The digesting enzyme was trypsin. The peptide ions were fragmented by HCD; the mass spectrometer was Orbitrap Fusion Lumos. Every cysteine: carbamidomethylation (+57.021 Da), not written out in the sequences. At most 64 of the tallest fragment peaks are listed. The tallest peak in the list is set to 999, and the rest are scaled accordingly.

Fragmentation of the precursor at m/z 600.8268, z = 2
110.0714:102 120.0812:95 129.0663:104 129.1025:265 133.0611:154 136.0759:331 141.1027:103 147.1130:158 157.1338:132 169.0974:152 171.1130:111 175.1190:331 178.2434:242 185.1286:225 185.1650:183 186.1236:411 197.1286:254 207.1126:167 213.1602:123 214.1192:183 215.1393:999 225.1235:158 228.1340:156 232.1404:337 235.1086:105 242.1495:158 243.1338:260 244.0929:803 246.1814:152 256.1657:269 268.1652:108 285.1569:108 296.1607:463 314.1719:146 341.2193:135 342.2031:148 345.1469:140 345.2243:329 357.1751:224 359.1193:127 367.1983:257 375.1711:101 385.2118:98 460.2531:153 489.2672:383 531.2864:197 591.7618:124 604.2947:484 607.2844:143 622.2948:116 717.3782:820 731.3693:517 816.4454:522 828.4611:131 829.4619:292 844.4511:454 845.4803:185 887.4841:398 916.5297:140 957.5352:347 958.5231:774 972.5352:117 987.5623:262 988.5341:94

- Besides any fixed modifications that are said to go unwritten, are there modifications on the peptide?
  Yes, the peptide is modified: deamidation on N7.

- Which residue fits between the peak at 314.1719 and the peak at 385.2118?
  Measured gap 71.0399 versus residue mass 71.0371: a match to alanine (A).

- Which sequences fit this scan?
  EIAAVIN[Deamidated]GGEVK
Est. probability: 99%

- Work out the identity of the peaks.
  y_1-H2O 129.10, y_1 147.11, a_2 215.14, b_2-H2O 225.12, internal AAV 242.15, b_2 243.13, internal GGE 244.09, y_2 246.18, internal IAA 256.17, b_3-H2O 296.16, b_3 314.17, internal N[Deamidated]GGE 359.12, b_4-H2O 367.20, b_4 385.21, y_5 489.27, y_6 604.29, y_7 717.38, y_8 816.45, y_9 887.48, y_10 958.52

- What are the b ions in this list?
  b2, b3 and b4.

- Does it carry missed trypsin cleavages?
  It has none.